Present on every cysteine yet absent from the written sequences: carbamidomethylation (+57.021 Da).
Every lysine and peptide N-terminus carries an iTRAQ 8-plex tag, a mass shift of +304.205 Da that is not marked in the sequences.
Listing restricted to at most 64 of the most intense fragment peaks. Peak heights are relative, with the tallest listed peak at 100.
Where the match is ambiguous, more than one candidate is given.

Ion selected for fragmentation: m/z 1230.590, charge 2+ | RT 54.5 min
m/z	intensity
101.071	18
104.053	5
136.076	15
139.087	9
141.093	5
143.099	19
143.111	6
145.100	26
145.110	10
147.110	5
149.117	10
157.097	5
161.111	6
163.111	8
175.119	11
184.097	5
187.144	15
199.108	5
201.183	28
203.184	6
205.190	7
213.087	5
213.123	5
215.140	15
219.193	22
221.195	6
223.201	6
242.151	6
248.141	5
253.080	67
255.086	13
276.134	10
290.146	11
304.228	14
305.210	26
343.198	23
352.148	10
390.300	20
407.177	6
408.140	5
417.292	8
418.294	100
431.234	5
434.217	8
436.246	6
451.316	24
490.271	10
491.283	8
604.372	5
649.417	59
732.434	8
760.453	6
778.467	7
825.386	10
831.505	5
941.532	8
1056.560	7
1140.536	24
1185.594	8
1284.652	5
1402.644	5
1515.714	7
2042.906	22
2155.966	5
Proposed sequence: LPEEGDLFDSVEYVEMQR
Probability correct: 0.90
PTMs: only the fixed ones; Molecular formula: C101[13C]7H166N25[15N]O37S; Calculated mass: 2459.1833 Da; From protein: Putative E1b-55kD-associated protein (C7M84_014819, A0A3R7SMF4); Residues: 710-727; Species: Penaeus vannamei; Measured neutral mass: 2459.165 Da; Order taken from the database: P2-D6, F8-D9, S10-E12, Y13-E15, M16-Q17
Peak identities:
- Imm-Q, 101.071
- Imm-M, 104.053
- Imm-Y, 136.076
- y1, 175.119
- a1, 390.300
- b1, 418.294
- y3, 434.217
- y6, 825.386
- y9, 1140.536
- y11, 1402.644
- y12, 1515.714
- y17, 2042.906

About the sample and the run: Biological source: Penaeus vannamei. Sample details: material: hepatopancreas; treatment: white spot syndrome virus infection; time: 12 h post infection. The sample was digested using trypsin. Instrument = Q Exactive HF.